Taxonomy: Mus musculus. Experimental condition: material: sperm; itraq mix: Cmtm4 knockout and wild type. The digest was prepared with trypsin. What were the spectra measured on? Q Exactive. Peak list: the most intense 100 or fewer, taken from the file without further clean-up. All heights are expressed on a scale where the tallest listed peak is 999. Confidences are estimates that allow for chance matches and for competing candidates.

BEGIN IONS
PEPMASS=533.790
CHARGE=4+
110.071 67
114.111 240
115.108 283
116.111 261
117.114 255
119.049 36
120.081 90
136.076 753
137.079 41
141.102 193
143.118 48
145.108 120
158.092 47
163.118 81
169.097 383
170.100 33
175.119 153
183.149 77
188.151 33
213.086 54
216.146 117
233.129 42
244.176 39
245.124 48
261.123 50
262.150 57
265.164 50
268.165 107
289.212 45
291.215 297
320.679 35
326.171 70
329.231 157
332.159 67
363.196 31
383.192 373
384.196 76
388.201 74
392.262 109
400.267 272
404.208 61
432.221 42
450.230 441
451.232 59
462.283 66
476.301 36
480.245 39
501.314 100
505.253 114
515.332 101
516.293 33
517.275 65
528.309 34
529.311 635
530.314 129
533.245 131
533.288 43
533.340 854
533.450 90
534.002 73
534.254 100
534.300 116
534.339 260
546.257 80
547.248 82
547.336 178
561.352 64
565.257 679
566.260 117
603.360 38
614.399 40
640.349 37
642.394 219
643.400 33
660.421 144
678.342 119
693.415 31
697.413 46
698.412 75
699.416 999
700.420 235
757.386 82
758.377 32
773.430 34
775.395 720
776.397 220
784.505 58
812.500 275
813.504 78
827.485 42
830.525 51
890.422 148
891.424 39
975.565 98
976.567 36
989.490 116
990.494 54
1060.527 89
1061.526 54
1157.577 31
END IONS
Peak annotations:
| m/z | ion |
|---|---|
| 114.111 | reporter |
| 115.108 | reporter |
| 116.111 | reporter |
| 117.114 | reporter |
| 136.076 | immonium Y |
| 137.079 | immonium Y+i |
| 141.102 | internal-PA-28 |
| 145.108 | cleaved tag |
| 158.092 | y1-17 |
| 169.097 | internal-PA |
| 170.100 | internal-PA+i |
| 175.119 | y1 |
| 188.151 | a1 |
| 213.086 | internal-DP |
| 216.146 | b1 |
| 233.129 | internal-YP-28 |
| 245.124 | y2-17 |
| 261.123 | internal-YP |
| 262.150 | y2 |
| 268.165 | internal-PAV |
| 326.171 | internal-DPL |
| 329.231 | b2 |
| 332.159 | internal-YPA |
| 363.196 | y3 |
| 383.192 | internal-PAVD |
| 384.196 | internal-PAVD+i |
| 388.201 | y7^2 |
| 400.267 | b3 |
| 432.221 | y4-18 |
| 450.230 | y4 |
| 451.232 | y4+i |
| 480.245 | internal-PAVDP |
| 501.314 | a4 |
| 529.311 | b4 |
| 530.314 | b4+i |
| 547.248 | y5-18 |
| 565.257 | y5 |
| 566.260 | y5+i |
| 614.399 | a5 |
| 642.394 | b5 |
| 643.400 | b5+i |
| 678.342 | y6 |
| 699.416 | b6 |
| 700.420 | b6+i |
| 757.386 | y7-18 |
| 775.395 | y7 |
| 776.397 | y7+i |
| 784.505 | a7 |
| 812.500 | b7 |
| 813.504 | b7+i |
| 890.422 | y8 |
| 891.424 | y8+i |
| 975.565 | b8 |
| 976.567 | b8+i |
| 989.490 | y9 |
| 990.494 | y9+i |
| 1060.527 | y10 |
| 1061.526 | y10+i |
| 1157.577 | y11 |
Peptide call: [+144.1021]-AIAELGIYPAVDPLDSTSR
Est. probability: 0.99
Monoisotopic mass: 2131.1283 Da
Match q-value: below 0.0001
Measured neutral mass: 2131.131 Da
Order taken from the database: none